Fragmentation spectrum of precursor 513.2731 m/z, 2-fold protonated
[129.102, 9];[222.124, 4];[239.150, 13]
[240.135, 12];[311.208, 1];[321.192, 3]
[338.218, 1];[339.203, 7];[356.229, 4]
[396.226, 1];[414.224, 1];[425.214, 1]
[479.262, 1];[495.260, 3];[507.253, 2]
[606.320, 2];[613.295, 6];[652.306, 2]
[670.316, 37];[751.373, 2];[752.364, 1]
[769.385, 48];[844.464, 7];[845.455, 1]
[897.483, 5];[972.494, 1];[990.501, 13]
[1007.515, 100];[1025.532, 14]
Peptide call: QKVGTSSRY
Confidence in the match: very strong
Modifications: none
Molecular formula: C43H72N14O15
Error: +1.5 ppm
Intensity explained: 54%
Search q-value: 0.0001
Source protein: E3 ubiquitin-protein ligase makorin-1 (MKRN1, Q9UHC7)
Organism: Homo sapiens
Stretches of unproven order: T5-S6, S7-R8
Explained peaks:
ion	m/z
y3	425.214
y5	613.295
y6	670.316
y7	769.385
y8	897.483
b3	356.229
b8	844.464
y6-H2O	652.306
y7-H2O	751.373
y7-NH3	752.364
b2-H2O	239.150
b2-NH3	240.135
b3-H2O	338.218
b3-NH3	339.203
b4-NH3	396.226
b8-NH3++	414.224
precursor	1025.532

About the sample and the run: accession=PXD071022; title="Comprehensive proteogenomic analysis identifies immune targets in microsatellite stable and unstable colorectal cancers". Sample: Homo sapiens. Sample conditions: material: primary tumor tissue (colon); clinical group: colorectal adenocarcinoma; extract: HLA class I peptides (W6/32 immunoprecipitation). The spectra come from peptides that were not subjected to protease digestion. Recorded on Orbitrap Ascend.